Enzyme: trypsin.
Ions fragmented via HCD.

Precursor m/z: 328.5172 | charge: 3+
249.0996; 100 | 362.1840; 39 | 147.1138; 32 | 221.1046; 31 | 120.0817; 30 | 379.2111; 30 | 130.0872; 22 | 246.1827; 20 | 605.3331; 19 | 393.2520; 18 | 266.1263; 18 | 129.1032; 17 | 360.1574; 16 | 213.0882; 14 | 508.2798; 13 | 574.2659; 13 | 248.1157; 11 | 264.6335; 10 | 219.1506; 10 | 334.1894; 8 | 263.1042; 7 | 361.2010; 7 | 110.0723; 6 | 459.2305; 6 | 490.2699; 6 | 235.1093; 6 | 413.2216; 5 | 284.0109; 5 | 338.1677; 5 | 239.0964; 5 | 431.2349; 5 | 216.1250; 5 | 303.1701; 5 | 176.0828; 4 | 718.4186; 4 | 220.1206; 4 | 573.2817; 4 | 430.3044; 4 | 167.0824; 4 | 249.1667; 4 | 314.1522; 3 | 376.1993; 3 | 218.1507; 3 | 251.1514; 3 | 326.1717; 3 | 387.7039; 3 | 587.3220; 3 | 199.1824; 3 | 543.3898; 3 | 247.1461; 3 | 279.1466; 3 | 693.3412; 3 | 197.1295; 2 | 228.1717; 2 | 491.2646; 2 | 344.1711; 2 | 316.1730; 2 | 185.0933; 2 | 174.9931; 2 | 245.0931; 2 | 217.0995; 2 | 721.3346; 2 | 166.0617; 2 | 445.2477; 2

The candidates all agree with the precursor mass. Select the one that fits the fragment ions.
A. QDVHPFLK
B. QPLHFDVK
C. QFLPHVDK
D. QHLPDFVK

D, i.e. QHLPDFVK.

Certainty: near certain
Fragment matches:
110.0723,imm. H
120.0817,imm. F
129.1032,y1-H2O
130.0872,y1-NH3
147.1138,y1
185.0933,PD-CO internal
197.1295,y3(2+)
213.0882,PD internal
219.1506,FV-CO internal
228.1717,y2-H2O
235.1093,DF-CO internal
246.1827,y2
247.1461,FV internal
248.1157,b2-H2O
249.0996,b2-NH3
251.1514,HL internal
263.1042,DF internal
266.1263,b2
303.1701,y5(2+)
326.1717,LPD internal
360.1574,PDF internal
361.2010,b3-H2O
362.1840,b3-NH3
379.2111,b3
393.2520,y3
490.2699,y4-H2O
508.2798,y4
573.2817,b5-H2O
574.2659,b5-NH3
587.3220,y5-H2O
605.3331,y5
718.4186,y6
721.3346,b6-NH3